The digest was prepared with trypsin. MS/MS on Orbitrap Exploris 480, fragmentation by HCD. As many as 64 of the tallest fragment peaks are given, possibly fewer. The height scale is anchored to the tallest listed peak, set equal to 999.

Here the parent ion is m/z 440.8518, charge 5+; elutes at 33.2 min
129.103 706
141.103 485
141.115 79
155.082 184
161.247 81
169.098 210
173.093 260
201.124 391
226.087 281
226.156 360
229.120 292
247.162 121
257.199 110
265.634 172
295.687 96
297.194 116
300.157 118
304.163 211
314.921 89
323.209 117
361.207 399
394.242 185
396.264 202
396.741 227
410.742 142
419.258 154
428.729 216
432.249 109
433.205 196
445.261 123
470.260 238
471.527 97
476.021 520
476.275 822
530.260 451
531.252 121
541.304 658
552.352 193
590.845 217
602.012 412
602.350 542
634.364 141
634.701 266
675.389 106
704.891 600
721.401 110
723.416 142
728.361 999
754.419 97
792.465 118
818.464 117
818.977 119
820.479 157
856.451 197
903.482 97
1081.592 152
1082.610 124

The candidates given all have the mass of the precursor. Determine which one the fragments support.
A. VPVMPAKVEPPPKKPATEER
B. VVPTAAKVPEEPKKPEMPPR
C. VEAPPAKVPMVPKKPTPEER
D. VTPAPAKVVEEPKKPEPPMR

Selected: C, VEAPPAKVPMVPKKPTPEER. Ion types: b and y; matched: 4 for A, 0 for B, 22 for C and 1 for D.

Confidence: 99%
What each peak is: 141.103 int AP-CO | 169.098 int AP | 201.124 a2 | 226.156 int PK | 229.120 b2 | 257.199 int KK | 265.634 y4 2+ | 297.194 int PAK | 300.157 b3 | 304.163 y2 | 361.207 y9 3+ | 396.264 int PAKV | 396.741 b8 2+ | 428.729 y7 2+ | 433.205 y3 | 445.261 b9 2+ | 470.260 y12 3+ | 530.260 y4 | 541.304 y9 2+ | 552.352 int PKKPT | 590.845 y10 2+ | 602.012 y16 3+ | 602.350 y16 3+ isotope | 634.364 y17 3+ | 634.701 y17 3+ isotope | 675.389 b7-H2O | 704.891 y12 2+ | 728.361 y6 | 754.419 y13 2+ | 792.465 b8 | 818.464 y14 2+ | 856.451 y7 | 1081.592 y9